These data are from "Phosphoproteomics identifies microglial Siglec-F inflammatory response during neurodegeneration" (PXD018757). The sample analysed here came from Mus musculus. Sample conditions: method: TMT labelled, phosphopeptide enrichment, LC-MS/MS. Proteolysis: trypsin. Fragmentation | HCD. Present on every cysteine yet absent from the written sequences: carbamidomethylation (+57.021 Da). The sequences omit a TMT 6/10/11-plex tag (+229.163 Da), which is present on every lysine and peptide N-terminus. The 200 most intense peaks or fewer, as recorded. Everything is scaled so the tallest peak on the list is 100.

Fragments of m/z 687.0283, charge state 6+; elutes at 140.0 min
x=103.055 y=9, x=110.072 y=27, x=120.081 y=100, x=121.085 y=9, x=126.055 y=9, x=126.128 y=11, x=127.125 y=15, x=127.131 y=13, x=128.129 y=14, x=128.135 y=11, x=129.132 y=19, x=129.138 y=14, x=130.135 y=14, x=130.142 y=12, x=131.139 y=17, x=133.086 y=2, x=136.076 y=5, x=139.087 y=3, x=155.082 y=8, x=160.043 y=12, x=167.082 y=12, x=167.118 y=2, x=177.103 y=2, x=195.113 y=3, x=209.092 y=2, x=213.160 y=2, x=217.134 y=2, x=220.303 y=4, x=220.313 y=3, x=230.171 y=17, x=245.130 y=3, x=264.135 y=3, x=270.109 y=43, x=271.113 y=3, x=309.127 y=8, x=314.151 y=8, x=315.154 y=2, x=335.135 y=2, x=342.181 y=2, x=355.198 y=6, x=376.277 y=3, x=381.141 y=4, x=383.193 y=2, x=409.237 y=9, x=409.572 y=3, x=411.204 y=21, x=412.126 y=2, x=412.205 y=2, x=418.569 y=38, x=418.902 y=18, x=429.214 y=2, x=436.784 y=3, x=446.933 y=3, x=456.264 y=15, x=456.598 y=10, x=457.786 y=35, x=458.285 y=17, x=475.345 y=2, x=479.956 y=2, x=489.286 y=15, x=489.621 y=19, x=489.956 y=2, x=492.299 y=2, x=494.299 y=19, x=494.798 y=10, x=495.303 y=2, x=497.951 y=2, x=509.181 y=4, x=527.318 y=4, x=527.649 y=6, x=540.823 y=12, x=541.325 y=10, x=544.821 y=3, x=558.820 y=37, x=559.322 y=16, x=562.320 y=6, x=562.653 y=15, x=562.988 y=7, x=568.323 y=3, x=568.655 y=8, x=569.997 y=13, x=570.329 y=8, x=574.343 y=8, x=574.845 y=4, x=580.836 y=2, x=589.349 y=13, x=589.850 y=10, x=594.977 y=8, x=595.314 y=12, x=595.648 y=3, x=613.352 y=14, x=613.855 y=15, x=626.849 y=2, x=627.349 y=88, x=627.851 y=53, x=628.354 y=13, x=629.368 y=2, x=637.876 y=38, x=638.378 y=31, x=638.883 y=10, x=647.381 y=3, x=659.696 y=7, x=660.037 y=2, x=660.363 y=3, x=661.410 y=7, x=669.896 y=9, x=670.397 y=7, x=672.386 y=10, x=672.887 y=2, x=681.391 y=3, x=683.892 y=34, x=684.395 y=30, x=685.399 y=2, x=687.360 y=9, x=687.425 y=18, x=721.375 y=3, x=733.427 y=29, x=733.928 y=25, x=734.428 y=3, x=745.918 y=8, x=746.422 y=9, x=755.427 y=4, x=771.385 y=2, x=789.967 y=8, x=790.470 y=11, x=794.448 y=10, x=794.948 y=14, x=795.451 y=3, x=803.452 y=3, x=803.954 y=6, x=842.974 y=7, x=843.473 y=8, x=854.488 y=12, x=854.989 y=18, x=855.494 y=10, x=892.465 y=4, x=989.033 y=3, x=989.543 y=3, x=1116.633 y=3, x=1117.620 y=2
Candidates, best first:
#1 GIKDDEHIVLEPGDLFPPFS(ph)PPPS(ph)PRGEVK, high, 99%
Modifications: phosphorylation on S20 and phosphorylation on S24 | Chemical formula: C174[13C]12H291N40[15N]3O57P2 | Monoisotopic mass: 4116.0983 Da | Precursor error: +6.8 ppm | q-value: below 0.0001 | Protein's organism: Mus musculus | Measured neutral mass: 4116.126 Da
Identified fragments: 110.07 H immonium, 120.08 F immonium, 121.09 F immonium iso1, 126.13 reporter, 127.13 reporter, 127.13 reporter, 128.13 reporter, 128.14 reporter, 129.13 reporter, 129.14 reporter, 130.14 reporter, 130.14 reporter, 131.14 reporter, 155.08 int PG, 167.12 int PP-CO, 195.11 int PP, 213.16 int IV, 217.13 int FP-CO, 230.17 tag ion, 245.13 int FP, 270.11 int PGD, 271.11 int PGD iso1, 342.18 int FPP, 376.28 y1+, 383.19 int PGDL, 412.13 int PFS(ph), 418.57 b7+++, 418.90 b7+++ iso1, 436.78 b4++, 456.26 b8+++, 456.60 b8+++ iso1, 457.79 y6++, 458.29 y6++ iso1, 475.35 y2+, 489.29 b9+++, 489.62 b9+++ iso1, 489.96 b9+++ iso2, 492.30 y7-H3PO4++, 494.30 b5++, 494.80 b5++ iso1, 495.30 b5++ iso2, 509.18 int PPFS(ph), 540.82 y8-H3PO4++, 541.33 y8-H3PO4++ iso1, 558.82 b6++, 559.32 b6++ iso1, 570.00 b11+++, 570.33 b11+++ iso1, 589.35 y9-H3PO4++, 589.85 y9-H3PO4++ iso1, 627.35 b7++, 627.85 b7++ iso1, 628.35 b7++ iso2, 637.88 y10-H3PO4++, 638.38 y10-H3PO4++ iso1, 638.88 y10-H3PO4++ iso2, 659.70 b14+++, 661.41 y4+, 683.89 b8++, 684.40 b8++ iso1, 721.38 y11-H3PO4++, 733.43 b9++, 733.93 b9++ iso1, 734.43 b9++ iso2, 789.97 b10++, 790.47 b10++ iso1, 854.49 b11++, 854.99 b11++ iso1, 855.49 b11++ iso2, 989.03 b14++, 989.54 b14++ iso1, 1116.63 b6+